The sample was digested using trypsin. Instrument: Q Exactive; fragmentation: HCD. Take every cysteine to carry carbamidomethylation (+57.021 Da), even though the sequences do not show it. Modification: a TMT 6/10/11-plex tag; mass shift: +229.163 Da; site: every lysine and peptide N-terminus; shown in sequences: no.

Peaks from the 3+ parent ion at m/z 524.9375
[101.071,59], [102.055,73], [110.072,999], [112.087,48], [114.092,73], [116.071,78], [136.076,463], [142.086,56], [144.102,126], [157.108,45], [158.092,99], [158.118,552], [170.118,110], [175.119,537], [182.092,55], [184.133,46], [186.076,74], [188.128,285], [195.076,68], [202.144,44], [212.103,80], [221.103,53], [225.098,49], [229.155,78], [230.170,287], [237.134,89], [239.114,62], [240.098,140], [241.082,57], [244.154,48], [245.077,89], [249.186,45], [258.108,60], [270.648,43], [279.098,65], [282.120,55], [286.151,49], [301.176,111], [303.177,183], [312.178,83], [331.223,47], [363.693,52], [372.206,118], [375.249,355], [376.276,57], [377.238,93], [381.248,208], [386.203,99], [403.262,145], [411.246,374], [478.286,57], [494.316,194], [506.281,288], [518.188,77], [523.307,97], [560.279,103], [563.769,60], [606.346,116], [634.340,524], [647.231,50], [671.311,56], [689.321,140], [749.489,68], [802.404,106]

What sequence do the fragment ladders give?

Precursor m/z 524.9375 at 3+ works out to 1571.791 Da neutral mass.

y-ion ladder, read starting at the C-terminus, from H2O plus a proton (19.018):
y1 175.119: +156.101 = R
y2 303.177: +128.058 = Q
y4 560.279: +257.102 = a gap that fits A + W, or C(+57.02) + P, or E + Q (order open)
y5 689.321: +129.042 = E
y6 802.404: +113.083 = L/I
Delta mass, final y ion to intact peptide (MH+): 770.39 = an unread stretch

We read the b series from the N-terminus, starting from a proton (1.007):
b1 377.238: +376.231 = F with the terminal +229.16
b2 506.281: +129.043 = E
b3 634.340: +128.059 = Q

Between the cleavages of b 634.340 and y 802.404, by the precursor mass: 137.06 = H

What the steps support is FEQHLE[257.102 Da]QR; they leave the rest open. Read L as L or I.

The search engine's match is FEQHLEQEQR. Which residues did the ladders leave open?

257.102 Da is QE, whose residues add up to 257.101.
The peptide's calculated mass is 1571.790 Da.

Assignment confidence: 0.99
Assignments:
y1: 175.119
y2: 303.177
y4: 560.279
y5: 689.321
y6: 802.404
b1: 377.238
b2: 506.281
b3: 634.340
b4++: 386.203
y1-H2O: 157.108
y1-NH3: 158.092
y2-NH3: 286.151
y5-H2O: 671.311
a2: 478.286
a3: 606.346
imm Q: 101.071
imm E: 102.055
imm H: 110.072
imm R-NH3: 112.087
intact tag: 230.170